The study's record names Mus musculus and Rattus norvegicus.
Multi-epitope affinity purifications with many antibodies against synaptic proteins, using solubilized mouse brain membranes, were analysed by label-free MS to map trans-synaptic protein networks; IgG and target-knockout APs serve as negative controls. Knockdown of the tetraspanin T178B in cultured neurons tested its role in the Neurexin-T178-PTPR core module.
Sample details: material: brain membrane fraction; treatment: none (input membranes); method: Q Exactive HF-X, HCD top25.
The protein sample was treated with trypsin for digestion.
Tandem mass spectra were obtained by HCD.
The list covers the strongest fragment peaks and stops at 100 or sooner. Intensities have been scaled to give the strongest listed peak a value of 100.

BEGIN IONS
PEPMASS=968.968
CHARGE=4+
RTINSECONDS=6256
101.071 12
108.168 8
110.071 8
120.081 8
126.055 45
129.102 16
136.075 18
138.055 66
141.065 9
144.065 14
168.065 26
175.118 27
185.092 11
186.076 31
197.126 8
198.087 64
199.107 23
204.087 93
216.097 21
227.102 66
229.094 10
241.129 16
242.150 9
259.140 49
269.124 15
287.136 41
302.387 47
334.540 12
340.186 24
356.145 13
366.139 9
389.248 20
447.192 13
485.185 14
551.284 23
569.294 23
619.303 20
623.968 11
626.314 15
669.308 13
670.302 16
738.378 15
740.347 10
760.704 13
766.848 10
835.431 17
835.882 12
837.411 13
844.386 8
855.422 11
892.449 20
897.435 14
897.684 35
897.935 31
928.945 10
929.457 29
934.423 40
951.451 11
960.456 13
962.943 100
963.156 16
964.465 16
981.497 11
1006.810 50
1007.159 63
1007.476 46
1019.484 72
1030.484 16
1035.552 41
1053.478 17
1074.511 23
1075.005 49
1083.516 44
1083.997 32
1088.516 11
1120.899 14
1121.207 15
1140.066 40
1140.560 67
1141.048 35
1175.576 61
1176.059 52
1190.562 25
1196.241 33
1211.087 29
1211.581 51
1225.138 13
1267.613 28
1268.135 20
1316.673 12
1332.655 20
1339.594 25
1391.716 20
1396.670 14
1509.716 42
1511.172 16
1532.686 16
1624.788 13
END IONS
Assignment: GTGAPELGTAPEEELAALQLGPTHHE[Methyl]C[Carbamidomethyl]EAGPPHDTLR [45%] or GTGAPELGTAPEEELAALQLGPTHHEC[Carbamidomethyl]E[Methyl]AGPPHDTLR [40%]
Localization is not certain.
Peak assignments (top candidate): 101.07 imm Q, 110.07 imm H, 141.07 b2-H2O+, 175.12 y1+, 198.09 b3-H2O+, 199.11 internal-PT, 216.10 b3+, 227.10 internal-PE, 242.15 internal-LQ, 259.14 a4+, 269.12 b4-H2O+, 287.14 b4+, 340.19 internal-PEL, 356.15 internal-PEE, 389.25 y3+, 447.19 internal-PPHD, 485.19 internal-PEEE, 569.29 internal-PELGTA, 626.31 b7+, 669.31 internal-PEEELA, 738.38 y6+, 766.85 y13++, 835.43 y7+, 837.41 b10-H2O+, 855.42 b10+, 892.45 y8+, 929.46 y35++++, 934.42 y16++, 962.94 y17++, 964.47 precursor-H2O++++, 1006.81 y27+++, 1007.16 y27+++ isotope, 1019.48 y18++, 1030.48 y28+++, 1074.51 y10-H2O+, 1075.01 y19-NH3++, 1083.52 y19++, 1120.90 y31+++, 1140.07 y20++, 1140.56 y20++ isotope, 1141.05 y20++ 2nd isotope, 1175.58 y21++, 1176.06 y21++ isotope, 1196.24 y33+++, 1211.09 y22++, 1211.58 y22++ isotope, 1267.61 y23++, 1268.14 y23++ isotope, 1339.59 b14+, 1396.67 y25++, 1509.72 y27++, 1511.17 b30-NH3++, 1532.69 y13+